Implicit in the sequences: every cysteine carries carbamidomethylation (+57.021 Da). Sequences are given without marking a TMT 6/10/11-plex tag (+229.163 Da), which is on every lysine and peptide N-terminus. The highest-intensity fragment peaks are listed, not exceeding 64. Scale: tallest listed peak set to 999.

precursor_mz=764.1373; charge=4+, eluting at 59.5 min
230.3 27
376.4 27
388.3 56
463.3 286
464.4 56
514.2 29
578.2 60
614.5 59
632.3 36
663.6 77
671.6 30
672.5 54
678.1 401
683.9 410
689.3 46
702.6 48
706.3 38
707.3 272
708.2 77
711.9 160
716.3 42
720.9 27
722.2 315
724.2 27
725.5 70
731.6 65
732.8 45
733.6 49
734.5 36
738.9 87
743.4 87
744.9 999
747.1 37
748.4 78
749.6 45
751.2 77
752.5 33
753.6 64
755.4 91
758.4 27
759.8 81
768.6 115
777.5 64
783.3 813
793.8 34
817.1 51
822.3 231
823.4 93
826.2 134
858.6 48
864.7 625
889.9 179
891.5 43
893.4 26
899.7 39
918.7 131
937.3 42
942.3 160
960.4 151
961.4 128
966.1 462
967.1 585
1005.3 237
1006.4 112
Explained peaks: y2 +SK 463.3 | y3 +D 578.2 | y4 +E 707.3 | y5 +D 822.3 | y6 +D 937.3 | y8^2 +KQ 711.9 | y9^2 +L 768.6 | y13^3 683.9 | y14^3 +D 722.2 | y19^3 918.7 | b2 +AS 388.3 | b4 +PF 632.3 | b7 +EED 1005.3 | b15^3 744.9 | b16^3 +D 783.3 | b18^3 +ED 864.7 | y4-18 689.3 | b5-18 743.4 | y10^2 or b17^3 826.2 | y2+i 464.4 | y4+i 708.2 | y5+i 823.4 | b7+i 1006.4
Best candidate: ASPFEEDQNRDLKQDDEDSK (confidence 0.99)
Bond coverage: 12 of 19
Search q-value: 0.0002
Protein match: Pumilio homolog 2 (Pum2, Q80U58)
Protein positions: 135-154
Species: Mus musculus

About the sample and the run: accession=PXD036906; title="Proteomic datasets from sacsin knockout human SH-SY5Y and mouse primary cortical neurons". Sample source (organism): Mus musculus. Proteins were cut into peptides with trypsin. The peptide ions were fragmented by CID. MS2 resolution: low (0.5 m/z tolerance).